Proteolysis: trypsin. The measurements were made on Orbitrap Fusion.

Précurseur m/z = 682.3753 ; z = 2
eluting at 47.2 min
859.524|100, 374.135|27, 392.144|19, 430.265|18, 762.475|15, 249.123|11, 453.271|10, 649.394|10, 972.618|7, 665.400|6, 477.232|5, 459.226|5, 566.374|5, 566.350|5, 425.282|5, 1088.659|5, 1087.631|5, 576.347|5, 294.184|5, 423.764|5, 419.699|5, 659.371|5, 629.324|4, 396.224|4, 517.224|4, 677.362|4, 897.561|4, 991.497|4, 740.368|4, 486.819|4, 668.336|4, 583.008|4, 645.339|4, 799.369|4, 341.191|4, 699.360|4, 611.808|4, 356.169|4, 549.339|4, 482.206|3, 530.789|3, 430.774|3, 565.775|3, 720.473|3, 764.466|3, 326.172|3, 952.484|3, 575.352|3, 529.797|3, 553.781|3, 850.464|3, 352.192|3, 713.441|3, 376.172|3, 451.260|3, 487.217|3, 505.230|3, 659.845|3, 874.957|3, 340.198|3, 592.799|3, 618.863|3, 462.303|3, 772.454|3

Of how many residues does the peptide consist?
The peptide has 11 residues.

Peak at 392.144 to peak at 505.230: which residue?
The spacing comes out at 113.086. That corresponds to leucine or isoleucine (L/I), residue mass 113.084.

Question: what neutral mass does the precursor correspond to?
The neutral mass is 1362.736 Da, from (m/z − 1.00728) × 2.

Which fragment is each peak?
- y(2) +FK, 294.184
- y(5) +ELL, 649.394
- y(6) +L, 762.475
- y(7) +P, 859.524
- y(7)^2, 430.265
- y(8) +L, 972.618
- y(8)^2, 486.819
- y(9) +D, 1087.631
- b(3) +EFD, 392.144
- b(4) +L, 505.230
- b(3)-H2O, 374.135
- b(4)-H2O, 487.217
- a(2), 249.123
- a(4), 477.232
- internal-DLP, 326.172
- internal-LPLE, 453.271

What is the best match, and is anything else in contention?
EFDLPLELLFK
Confidence: 99%

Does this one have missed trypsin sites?
Missed sites: 0.

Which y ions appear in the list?
y2, y5, y6, y7, y8 and y9.